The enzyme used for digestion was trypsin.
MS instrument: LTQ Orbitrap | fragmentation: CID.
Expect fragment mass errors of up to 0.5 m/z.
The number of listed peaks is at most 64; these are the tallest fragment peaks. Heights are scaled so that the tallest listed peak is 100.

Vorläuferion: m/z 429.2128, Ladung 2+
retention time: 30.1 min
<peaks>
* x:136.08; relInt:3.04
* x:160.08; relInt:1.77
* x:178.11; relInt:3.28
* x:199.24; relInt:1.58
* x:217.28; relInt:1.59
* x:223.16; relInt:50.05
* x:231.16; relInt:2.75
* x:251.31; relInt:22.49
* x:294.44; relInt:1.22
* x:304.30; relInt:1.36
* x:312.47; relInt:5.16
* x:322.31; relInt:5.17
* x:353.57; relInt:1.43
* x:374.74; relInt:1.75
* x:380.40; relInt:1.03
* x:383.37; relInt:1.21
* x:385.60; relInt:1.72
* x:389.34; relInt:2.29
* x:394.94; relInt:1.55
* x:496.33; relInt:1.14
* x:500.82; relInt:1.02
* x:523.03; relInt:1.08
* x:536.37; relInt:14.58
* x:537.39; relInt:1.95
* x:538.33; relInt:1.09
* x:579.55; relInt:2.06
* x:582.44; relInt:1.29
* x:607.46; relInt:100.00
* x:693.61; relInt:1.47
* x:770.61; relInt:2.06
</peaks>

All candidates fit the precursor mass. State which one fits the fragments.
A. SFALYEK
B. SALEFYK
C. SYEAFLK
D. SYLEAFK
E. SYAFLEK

Candidate E: SYAFLEK. Ion matches (b and y): 4 for A, 2 for B, 6 for C, 6 for D and 9 for E.

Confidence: firm
Assignments: 136.08 = Imm-Y; 223.16 = a(2); 251.31 = b(2); 322.31 = b(3); 389.34 = y(3); 536.37 = y(4); 537.39 = y(4) 13C; 582.44 = b(5); 607.46 = y(5); 770.61 = y(6)